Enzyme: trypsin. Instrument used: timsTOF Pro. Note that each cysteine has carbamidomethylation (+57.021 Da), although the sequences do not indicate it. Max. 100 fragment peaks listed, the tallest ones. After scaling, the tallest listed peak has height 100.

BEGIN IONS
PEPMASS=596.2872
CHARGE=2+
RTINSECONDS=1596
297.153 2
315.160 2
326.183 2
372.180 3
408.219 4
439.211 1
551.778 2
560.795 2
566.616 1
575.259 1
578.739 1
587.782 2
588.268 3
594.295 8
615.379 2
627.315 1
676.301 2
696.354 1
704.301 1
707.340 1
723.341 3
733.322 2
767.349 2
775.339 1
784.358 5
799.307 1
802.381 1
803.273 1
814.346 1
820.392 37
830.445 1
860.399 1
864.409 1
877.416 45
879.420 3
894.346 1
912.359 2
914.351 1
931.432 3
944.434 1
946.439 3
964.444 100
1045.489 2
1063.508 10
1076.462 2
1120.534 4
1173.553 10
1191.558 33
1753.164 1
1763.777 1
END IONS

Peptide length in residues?
Its length is 12 residues.

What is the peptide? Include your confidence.
AGVSGPEWFGGK
Reliability: very high

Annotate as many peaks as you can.
y4 (408.219); y5 (594.295); y6 (723.341); y7 (820.392); y8 (877.416); y8++ (439.211); y9 (964.444); y10 (1063.508); y11 (1120.534); b4 (315.160); b5 (372.180); b8 (784.358); b9 (931.432); y7-H2O (802.381); y8-NH3 (860.399); y9-H2O (946.439); y10-H2O (1045.489); b4-H2O (297.153); p-NH3++ (587.782)

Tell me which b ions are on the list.
b4, b5, b8 and b9.

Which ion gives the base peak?
The ion at m/z 964.444 is y9, corresponding to the last 9 residues (SGPEWFGGK), charge 1+.